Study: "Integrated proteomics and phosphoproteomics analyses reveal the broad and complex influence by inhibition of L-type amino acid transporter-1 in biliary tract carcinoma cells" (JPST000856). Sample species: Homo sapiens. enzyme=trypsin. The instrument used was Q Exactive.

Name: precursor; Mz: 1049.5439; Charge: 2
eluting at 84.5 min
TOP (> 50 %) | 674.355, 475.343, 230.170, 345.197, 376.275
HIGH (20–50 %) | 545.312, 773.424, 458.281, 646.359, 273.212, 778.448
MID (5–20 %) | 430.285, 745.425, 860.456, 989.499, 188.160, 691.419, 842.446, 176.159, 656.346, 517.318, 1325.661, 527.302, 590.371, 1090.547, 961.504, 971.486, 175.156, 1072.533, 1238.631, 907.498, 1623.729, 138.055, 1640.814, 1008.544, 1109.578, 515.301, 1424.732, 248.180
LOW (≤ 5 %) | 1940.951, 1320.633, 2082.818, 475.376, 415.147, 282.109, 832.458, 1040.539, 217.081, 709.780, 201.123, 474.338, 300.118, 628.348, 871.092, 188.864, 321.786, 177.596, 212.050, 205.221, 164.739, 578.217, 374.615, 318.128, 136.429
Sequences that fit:
1) (tmt)-DLSEVSETTESTDVK(tmt) [almost certain, 99%]
PTMs: a TMT 6/10/11-plex tag on the N-terminus and a TMT 6/10/11-plex tag on K15
Error: +0.1 ppm
Matched intensity: 86%
Backbone bonds with an ion: 14 of 14
Protein match: N-alpha-acetyltransferase 10 (NAA10, P41227)
Species: Homo sapiens
Precursor neutral mass: 2097.073 Da
Annotated peaks: 201.12 is internal LS | 217.08 is internal SE | 230.17 is tag ion | 300.12 is internal SET-18 | 318.13 is internal SET | 345.20 is b1 | 376.28 is y1 | 430.29 is a2 | 458.28 is b2 | 475.34 is y2 | 517.32 is a3 | 527.30 is b3-18 | 545.31 is b3 | 590.37 is y3 | 646.36 is a4 | 656.35 is b4-18 | 674.36 is b4 | 691.42 is y4 | 745.43 is a5 | 773.42 is b5 | 778.45 is y5 | 832.46 is a6 | 842.45 is b6-18 | 860.46 is b6 | 907.50 is y6 | 961.50 is a7 | 971.49 is b7-18 | 989.50 is b7 | 1008.54 is y7 | 1040.54 is precursor-18^2 | 1072.53 is b8-18 | 1090.55 is b8 | 1109.58 is y8 | 1238.63 is y9 | 1320.63 is b10 | 1325.66 is y10 | 1424.73 is y11 | 1623.73 is b13 | 1640.81 is y13